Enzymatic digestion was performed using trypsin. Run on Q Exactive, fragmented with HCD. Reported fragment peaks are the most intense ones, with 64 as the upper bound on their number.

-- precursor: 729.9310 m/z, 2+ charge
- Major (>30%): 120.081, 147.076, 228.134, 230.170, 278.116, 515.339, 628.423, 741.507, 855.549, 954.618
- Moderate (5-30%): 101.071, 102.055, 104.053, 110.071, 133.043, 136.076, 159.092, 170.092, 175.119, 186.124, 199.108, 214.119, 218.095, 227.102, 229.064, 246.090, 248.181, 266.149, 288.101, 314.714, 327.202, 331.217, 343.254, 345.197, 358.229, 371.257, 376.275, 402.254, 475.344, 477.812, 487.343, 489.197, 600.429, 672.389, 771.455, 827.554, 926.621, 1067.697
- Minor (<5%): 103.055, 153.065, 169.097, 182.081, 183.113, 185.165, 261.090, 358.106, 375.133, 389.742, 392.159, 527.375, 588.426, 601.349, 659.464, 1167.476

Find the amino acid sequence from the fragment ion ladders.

The precursor is at m/z 729.9310, its charge is 2+, and its neutral mass is 1457.847 Da.

y ladder as read from the C-terminus, with water plus a proton (19.018) as the base:
y1 147.076: +128.058 = Q
y2 278.116: +131.040 = M
y3 392.159: +114.043 = N
Subtract the last y ion from the whole peptide (MH+): 1066.70 = a stretch that the mass alone does not identify

The b ladder begins at 1.007 (a proton) and is read from the N-terminus:
b1 331.217: +330.210 = T with the terminal +229.16
b2 402.254: +71.037 = A
b3 515.339: +113.085 = L/I
b4 628.423: +113.084 = L/I
b5 741.507: +113.084 = L/I
b6 855.549: +114.042 = N
b7 954.618: +99.069 = V
b8 1067.697: +113.079 = L/I
Last b ion to whole peptide (MH+, less water): 373.15 = a stretch that the mass alone does not identify

Peptide match [TMT6plex]-TALLLNVINMQ; calc. mass 1457.848 Da. The mass differences alone cannot distinguish L from I.

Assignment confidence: 99%
Fragment ions:
  147.076 y1+
  278.116 y2+
  392.159 y3+
  331.217 b1+
  402.254 b2+
  515.339 b3+
  628.423 b4+
  741.507 b5+
  855.549 b6+
  954.618 b7+
  1067.697 b8+
  261.090 y2-NH3+
  375.133 y3-NH3+
  487.343 a3+
  600.429 a4+
  827.554 a6+
  926.621 a7+
  186.124 internal-NV-CO
  214.119 internal-NV
  218.095 internal-NM-CO
  228.134 internal-LN
  246.090 internal-NM
  327.202 internal-LNV
  101.071 imm(Q)
  104.053 imm(M)
  230.170 intact tag